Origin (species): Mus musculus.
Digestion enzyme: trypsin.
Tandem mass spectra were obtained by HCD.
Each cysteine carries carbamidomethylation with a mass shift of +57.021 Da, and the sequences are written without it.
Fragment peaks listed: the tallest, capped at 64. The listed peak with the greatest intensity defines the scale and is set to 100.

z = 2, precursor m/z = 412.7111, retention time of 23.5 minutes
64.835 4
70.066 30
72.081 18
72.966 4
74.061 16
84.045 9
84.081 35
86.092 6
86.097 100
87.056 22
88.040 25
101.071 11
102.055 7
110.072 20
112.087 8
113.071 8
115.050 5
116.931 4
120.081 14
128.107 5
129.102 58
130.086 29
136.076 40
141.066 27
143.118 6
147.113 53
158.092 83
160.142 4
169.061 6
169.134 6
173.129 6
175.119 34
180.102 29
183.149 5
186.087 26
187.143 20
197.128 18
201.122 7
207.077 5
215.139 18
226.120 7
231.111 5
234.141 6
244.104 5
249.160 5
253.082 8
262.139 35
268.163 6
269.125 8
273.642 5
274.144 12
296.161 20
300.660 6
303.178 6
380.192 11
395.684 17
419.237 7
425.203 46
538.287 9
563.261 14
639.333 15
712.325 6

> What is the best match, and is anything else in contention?
NATIYDK
Match confidence: 0.99

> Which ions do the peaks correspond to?
74.061 is immonium T | 84.081 is immonium K-NH3 | 86.097 is immonium L/I | 87.056 is a1+ | 88.040 is immonium D | 129.102 is y1-H2O+ | 130.086 is y1-NH3+ | 136.076 is immonium Y | 147.113 is y1+ | 158.092 is a2+ | 169.061 is b2-NH3+ | 186.087 is b2+ | 187.143 is internal-TI-CO | 197.128 is internal-TI-H2O | 215.139 is internal-TI | 262.139 is y2+ | 269.125 is b3-H2O+ | 425.203 is y3+ | 538.287 is y4+ | 639.333 is y5+

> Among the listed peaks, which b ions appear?
b2.

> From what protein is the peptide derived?
Phospholipase D1 (Pld1, Q9Z280), residues 994 to 1000.

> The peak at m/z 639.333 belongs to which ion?
m/z 639.333 represents y5+, namely the last 5 residues (TIYDK), charge 1+.